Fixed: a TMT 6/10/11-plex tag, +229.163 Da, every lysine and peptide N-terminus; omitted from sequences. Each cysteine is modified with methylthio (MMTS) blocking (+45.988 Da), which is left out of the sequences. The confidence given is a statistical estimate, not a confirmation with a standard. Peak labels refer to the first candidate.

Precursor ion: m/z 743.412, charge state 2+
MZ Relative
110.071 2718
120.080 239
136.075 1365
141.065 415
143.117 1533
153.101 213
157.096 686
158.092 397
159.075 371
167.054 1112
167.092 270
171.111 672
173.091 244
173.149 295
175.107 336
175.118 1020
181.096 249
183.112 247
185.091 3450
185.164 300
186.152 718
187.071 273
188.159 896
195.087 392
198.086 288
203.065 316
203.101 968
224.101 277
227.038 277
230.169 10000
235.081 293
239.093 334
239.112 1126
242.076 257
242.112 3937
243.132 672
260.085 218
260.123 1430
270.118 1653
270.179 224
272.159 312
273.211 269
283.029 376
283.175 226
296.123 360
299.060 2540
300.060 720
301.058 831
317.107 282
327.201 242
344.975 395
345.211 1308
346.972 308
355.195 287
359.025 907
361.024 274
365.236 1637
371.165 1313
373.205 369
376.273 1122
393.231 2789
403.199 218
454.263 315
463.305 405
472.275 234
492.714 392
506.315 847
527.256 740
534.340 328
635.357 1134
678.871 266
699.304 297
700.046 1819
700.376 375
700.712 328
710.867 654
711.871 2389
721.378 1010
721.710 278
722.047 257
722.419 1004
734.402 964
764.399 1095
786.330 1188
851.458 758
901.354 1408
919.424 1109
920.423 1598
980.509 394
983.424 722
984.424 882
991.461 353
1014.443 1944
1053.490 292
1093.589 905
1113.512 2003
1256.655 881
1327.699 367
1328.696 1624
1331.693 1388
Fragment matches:
- 376.273: y1+
- 463.305: y2+
- 534.340: y3+
- 722.419: y5+
- 851.458: y6+
- 980.509: y7+
- 1093.589: y8+
- 393.231: b1+
- 506.315: b2+
- 635.357: b3+
- 764.399: b4+
- 365.236: a1+
- 734.402: precursor-H2O++
- 136.075: immonium Y
- 230.169: intact tag
Top candidate: YIEESTASK
Assignment confidence: near certain
Mods: only the fixed ones; Monoisotopic mass: 1484.8128 Da; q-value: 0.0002; Taxon: Rattus norvegicus; Residues the ladder does not order: S5-T6

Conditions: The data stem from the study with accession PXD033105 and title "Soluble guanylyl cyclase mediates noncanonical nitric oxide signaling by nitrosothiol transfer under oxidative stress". The study's record names Mus musculus and Rattus norvegicus. The digestion used trypsin. MS used: Q Exactive HF.